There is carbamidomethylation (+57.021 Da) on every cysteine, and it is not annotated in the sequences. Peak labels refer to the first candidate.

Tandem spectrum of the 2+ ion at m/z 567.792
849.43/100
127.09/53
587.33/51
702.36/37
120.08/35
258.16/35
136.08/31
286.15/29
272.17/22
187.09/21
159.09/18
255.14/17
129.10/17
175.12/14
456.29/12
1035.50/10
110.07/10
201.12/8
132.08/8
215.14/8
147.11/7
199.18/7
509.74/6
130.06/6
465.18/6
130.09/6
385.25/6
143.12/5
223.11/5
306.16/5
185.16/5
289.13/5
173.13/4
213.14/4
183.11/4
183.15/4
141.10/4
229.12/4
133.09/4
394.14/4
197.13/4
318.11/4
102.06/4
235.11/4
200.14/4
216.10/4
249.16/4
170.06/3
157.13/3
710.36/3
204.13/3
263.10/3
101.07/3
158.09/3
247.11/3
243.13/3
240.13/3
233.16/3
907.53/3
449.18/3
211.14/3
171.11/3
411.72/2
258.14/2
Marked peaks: y1+ = 175.12; y2+ = 272.17; y3+ = 385.25; y4+ = 456.29; y5+ = 587.33; y6+ = 702.36; y7+ = 849.43; y8+ = 1035.50; b2+ = 286.15; y1-NH3+ = 158.09; y2-NH3+ = 255.14; y8-NH3++ = 509.74; a2+ = 258.16; internal IP-CO = 183.15; internal IP = 211.14; internal FD-CO = 235.11; internal FD = 263.10; internal DMA = 318.11; internal FDM = 394.14; internal WFD = 449.18; internal FDMA = 465.18; Imm-F = 120.08; Imm-W = 159.09
Peptide: VWFDMAIPR, 99%
Mods: none
Elemental formula: C54H79N13O12S
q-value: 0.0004
Measured neutral mass: 1133.569 Da

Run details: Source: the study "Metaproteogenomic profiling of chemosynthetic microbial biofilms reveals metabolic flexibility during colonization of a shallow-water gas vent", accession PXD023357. Sample conditions: organism: microbial mat metagenome (Epsilon- and Gammaproteobacteria); material: filamentous microbial biofilm; setting: shallow-water marine gas vent, about 3 m depth; extract: total protein, Laemmli buffer and urea, in-gel trypsin digest; method: label-free nanoLC-MS/MS, C18, Q Exactive HF, data-dependent acquisition. The protease here was trypsin.